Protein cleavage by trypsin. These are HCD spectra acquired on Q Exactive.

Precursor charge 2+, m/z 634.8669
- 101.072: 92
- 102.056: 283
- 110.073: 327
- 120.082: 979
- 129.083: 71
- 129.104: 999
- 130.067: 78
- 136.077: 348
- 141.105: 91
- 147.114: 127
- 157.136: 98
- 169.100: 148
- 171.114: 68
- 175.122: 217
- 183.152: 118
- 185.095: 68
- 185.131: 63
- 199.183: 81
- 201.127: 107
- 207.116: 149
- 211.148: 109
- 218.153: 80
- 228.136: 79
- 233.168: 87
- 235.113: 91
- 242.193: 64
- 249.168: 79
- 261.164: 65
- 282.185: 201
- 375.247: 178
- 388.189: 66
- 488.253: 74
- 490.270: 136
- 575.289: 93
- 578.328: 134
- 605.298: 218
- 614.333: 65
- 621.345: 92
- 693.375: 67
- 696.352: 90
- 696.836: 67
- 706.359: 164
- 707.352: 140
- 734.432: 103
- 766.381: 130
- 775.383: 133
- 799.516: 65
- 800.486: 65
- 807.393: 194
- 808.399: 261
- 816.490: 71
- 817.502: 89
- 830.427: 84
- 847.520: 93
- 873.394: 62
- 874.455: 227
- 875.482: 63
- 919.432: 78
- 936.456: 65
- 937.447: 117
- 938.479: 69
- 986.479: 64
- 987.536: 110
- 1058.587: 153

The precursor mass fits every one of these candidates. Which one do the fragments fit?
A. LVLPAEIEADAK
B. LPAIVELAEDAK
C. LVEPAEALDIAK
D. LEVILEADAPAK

It is B, LPAIVELAEDAK. Matched b and y ion counts: 5 for A, 10 for B, 4 for C and 3 for D.

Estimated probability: 99%
Peak assignments:
ion	m/z
E immonium	102.056
y1-H2O	129.104
y1	147.114
a2	183.152
y2-NH3	201.127
b2	211.148
y2	218.153
b3	282.185
y7 2+	388.189
y11 2+	578.328
y7	775.383
y8	874.455
y9	987.536
y10	1058.587